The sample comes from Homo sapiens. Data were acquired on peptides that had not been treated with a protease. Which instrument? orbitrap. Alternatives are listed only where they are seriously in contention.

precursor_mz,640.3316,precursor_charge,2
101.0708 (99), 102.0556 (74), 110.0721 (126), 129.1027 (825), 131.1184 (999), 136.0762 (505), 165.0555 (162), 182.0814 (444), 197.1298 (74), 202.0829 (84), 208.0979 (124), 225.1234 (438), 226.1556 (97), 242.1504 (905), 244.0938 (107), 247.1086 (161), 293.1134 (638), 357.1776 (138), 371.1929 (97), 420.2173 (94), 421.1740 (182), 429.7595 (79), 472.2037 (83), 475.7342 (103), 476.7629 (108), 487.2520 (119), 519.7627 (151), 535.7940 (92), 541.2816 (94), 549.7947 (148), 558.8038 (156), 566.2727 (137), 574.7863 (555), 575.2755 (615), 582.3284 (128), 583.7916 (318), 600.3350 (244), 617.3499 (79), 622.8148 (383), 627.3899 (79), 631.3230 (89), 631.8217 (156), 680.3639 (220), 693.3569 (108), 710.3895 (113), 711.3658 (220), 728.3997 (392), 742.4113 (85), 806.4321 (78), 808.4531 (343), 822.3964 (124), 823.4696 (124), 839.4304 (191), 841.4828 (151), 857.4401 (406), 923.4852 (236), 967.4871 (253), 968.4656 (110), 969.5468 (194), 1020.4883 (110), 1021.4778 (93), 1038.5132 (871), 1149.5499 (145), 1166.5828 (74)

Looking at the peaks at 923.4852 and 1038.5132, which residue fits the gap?
For a gap of 115.0280, the match is aspartate (D), with residue mass 115.0269.

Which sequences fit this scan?
LQDDKKLQEY
Certainty: 99%

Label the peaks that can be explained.
101.07 immonium Q, 102.06 immonium E, 136.08 immonium Y, 182.08 y1+, 225.12 b2-NH3+, 242.15 b2+, 244.09 internal QD, 293.11 y2-H2O+, 357.18 b3+, 371.19 internal LQE, 421.17 y3-H2O+, 472.20 b4+, 476.76 b8-NH3++, 487.25 internal DDKK, 519.76 y8++, 541.28 b9-NH3++, 549.79 b9++, 574.79 y9-H2O++, 575.28 y9-NH3++, 583.79 y9++, 631.32 prec-H2O++, 631.82 prec-NH3++, 680.36 y5+, 710.39 b6-H2O+, 711.37 b6-NH3+, 728.40 b6+, 808.45 y6+, 823.47 b7-H2O+, 841.48 b7+, 923.49 y7+, 969.55 b8+, 1020.49 y8-H2O+, 1021.48 y8-NH3+, 1038.51 y8+, 1149.55 y9-NH3+, 1166.58 y9+

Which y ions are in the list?
y1, y5, y6, y7, y8 and y9.

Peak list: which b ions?
b2, b3, b4, b6, b7, b8 and b9.

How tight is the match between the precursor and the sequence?
We calculate m/z 640.3301, so the error is +2.4 ppm.